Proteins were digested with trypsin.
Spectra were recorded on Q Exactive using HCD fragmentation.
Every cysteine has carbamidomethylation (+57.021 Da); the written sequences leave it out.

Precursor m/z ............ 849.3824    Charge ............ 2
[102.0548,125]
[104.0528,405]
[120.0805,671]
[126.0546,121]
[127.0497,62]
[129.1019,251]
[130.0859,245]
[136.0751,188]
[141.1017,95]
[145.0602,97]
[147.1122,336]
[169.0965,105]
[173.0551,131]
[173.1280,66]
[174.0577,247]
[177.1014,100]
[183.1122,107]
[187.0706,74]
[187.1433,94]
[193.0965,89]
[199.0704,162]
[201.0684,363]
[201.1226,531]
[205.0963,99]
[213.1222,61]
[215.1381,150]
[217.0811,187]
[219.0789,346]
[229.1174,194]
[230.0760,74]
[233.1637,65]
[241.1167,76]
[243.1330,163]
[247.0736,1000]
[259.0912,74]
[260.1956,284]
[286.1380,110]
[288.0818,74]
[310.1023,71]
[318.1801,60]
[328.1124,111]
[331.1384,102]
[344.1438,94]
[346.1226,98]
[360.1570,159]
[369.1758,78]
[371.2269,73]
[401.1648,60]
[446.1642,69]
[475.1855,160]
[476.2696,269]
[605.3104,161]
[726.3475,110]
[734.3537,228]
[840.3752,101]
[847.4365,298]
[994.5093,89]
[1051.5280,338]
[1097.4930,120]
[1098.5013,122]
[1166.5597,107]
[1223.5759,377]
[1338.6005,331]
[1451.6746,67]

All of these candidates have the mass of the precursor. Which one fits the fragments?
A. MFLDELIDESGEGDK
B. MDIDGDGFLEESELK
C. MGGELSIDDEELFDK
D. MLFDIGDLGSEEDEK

B, namely MDIDGDGFLEESELK. Series b and y, matched ions: 1 for A, 16 for B, 1 for C and 1 for D.

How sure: 0.99
Peaks accounted for: 102.0548 E immonium, 104.0528 M immonium, 120.0805 F immonium, 129.1019 y1-H2O, 130.0859 y1-NH3, 145.0602 int. DG-CO, 147.1122 y1, 173.0551 int. DG, 177.1014 int. GF-CO, 199.0704 int. ES-H2O, 201.1226 int. DI-CO, 205.0963 int. GF, 215.1381 int. LE-CO, 217.0811 int. ES, 219.0789 a2, 229.1174 int. DI, 230.0760 int. GDG, 243.1330 int. LE, 247.0736 b2, 259.0912 int. EE, 260.1956 y2, 286.1380 int. IDG, 288.0818 int. DGD, 318.1801 int. GFL, 328.1124 int. EES-H2O, 344.1438 int. DID, 346.1226 int. EES, 360.1570 b3, 371.2269 y3-H2O, 401.1648 int. DIDG, 475.1855 b4, 476.2696 y4, 605.3104 y5, 726.3475 y13²⁺, 734.3537 y6, 840.3752 prec-H2O²⁺, 847.4365 y7, 994.5093 y8, 1051.5280 y9, 1166.5597 y10, 1223.5759 y11, 1338.6005 y12, 1451.6746 y13